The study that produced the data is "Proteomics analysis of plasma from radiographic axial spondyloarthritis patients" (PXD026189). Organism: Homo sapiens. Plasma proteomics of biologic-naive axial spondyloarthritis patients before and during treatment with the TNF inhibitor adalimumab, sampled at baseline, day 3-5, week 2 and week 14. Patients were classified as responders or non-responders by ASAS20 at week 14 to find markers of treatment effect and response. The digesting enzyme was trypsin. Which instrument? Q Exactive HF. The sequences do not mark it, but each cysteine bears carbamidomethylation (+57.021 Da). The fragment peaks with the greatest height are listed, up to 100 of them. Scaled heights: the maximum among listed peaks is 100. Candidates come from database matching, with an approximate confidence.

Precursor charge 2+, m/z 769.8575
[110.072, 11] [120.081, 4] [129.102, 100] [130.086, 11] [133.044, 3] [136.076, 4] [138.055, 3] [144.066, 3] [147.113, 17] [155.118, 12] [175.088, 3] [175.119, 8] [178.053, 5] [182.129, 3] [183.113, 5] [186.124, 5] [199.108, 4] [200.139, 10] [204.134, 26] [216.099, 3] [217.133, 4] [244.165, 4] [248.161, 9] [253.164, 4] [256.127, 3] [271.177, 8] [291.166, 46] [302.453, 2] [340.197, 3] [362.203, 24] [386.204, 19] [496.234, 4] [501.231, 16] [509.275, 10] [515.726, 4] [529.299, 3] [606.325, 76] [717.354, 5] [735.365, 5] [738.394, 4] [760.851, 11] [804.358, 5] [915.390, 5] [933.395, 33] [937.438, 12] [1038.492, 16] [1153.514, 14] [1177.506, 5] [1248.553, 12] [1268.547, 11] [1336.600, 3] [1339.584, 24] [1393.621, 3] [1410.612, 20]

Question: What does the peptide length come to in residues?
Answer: Peptide length = 14 residues.

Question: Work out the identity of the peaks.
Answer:
147.113,y1+
204.134,y2+
291.166,y3+
362.203,y4+
509.275,y5+
606.325,y6+
735.365,y7+
937.438,y8+
1038.492,y9+
1153.514,y10+
1268.547,y11+
1339.584,y12+
1410.612,y13+
200.139,b2+
271.177,b3+
386.204,b4+
501.231,b5+
804.358,b7+
933.395,b8+
515.726,b9++
1177.506,b10+
1248.553,b11+
129.102,y1-H2O+
130.086,y1-NH3+
186.124,y2-H2O+
717.354,y7-H2O+
182.129,b2-H2O+
183.113,b2-NH3+
253.164,b3-H2O+
915.390,b8-H2O+
760.851,precursor-H2O++
216.099,internal ASG
120.081,immonium F

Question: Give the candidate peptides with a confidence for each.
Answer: KAADDTW[Oxidation]EPFASGK, probability 90%

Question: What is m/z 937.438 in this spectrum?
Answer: m/z 937.438 is y8+: the last 8 residues (WEPFASGK), charge 1+.

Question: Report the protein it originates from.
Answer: Transthyretin (TTR, P02766), residues 55 to 68.

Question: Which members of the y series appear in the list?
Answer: y1, y2, y3, y4, y5, y6, y7, y8, y9, y10, y11, y12 and y13.